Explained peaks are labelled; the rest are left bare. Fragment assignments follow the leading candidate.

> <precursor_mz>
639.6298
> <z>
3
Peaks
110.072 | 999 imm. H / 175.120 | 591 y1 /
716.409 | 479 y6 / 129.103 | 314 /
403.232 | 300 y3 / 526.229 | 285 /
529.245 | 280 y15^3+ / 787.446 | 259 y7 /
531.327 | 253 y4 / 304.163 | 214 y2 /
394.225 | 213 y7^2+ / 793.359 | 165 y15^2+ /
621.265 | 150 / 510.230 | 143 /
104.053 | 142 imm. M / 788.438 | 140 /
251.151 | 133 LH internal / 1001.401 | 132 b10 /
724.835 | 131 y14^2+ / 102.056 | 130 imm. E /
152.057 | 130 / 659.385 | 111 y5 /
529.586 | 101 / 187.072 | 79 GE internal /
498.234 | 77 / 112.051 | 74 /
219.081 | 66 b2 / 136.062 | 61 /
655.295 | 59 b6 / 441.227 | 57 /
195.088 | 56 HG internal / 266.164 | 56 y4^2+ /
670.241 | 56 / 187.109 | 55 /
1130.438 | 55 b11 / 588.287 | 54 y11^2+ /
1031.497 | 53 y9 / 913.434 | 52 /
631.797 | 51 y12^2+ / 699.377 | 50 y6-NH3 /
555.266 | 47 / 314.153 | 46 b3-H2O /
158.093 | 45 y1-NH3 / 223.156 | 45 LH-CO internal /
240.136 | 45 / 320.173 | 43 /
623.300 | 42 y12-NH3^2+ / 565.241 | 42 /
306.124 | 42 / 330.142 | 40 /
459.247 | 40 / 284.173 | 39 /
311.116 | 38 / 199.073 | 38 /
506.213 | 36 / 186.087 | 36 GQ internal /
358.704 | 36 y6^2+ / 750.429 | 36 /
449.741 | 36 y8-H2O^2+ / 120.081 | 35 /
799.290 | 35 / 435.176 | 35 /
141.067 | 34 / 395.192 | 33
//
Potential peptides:
1. MSLHGESGSDEAGQKVER, 99%
Mods: none; Formula: C76H125N25O31S; Bonds covered: 14 of 17; Protein: Small ribosomal subunit protein eS1 (rps1, Q871N9); Protein positions: 229-246; Specificity: one end was not made by the enzyme; Order not shown by the fragments: M1-S2, G5-E6, G8-S9

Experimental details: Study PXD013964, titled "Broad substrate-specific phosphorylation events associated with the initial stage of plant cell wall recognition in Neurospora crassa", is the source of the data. Sample source (organism): Neurospora crassa. The sample: strain: FGSC 2489; genotype: wild type; medium: Vogel's salts, pre-grown on 2% sucrose; treatment: cellobiose; dose: 0.5%; time: 2 minute. Proteolysis was carried out with trypsin. The data come from Q Exactive.